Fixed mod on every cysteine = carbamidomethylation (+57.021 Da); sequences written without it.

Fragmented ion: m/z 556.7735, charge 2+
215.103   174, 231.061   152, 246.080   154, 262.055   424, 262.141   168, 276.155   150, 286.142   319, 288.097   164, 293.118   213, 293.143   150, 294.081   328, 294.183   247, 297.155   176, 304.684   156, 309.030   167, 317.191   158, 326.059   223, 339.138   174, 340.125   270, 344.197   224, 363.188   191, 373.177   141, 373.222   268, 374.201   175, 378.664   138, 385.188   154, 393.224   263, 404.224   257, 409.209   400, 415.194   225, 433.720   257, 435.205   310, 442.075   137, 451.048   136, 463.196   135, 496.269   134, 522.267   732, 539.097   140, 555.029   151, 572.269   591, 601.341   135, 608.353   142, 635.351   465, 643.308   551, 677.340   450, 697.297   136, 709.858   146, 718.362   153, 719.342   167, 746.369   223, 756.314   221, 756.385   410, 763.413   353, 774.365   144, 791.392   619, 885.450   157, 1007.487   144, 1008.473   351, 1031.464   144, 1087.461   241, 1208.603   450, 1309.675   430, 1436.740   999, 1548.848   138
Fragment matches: 262.141 y2+ +DK; 409.209 y3+ +F; 572.269 y4+ +Y; 643.308 y5+ +A; 756.385 y6+ +L; 433.720 y7-H2O++; 339.138 b4-H2O+; 340.125 b4-NH3+
Proposed sequence: NGGQLAYFDK, probability 0.99
Modified residues: none
Elemental formula: C50H73N13O16
Calculated monoisotopic mass: 1111.5298 Da
Precursor error: +2.4 ppm
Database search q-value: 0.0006
Protein's organism: Saccharomyces cerevisiae
Observed mass: 1111.532 Da
Order taken from the database: N1-Q4, D9-K10

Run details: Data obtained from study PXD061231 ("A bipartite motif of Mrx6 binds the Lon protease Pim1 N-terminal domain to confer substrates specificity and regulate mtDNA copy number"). Material from Saccharomyces cerevisiae was analysed. Experimental condition: material: mitochondria. The protease used was trypsin. The spectra were recorded on impact II. These are deconvoluted peaks, so an ion of higher charge, the precursor included, can appear at its 1+ m/z.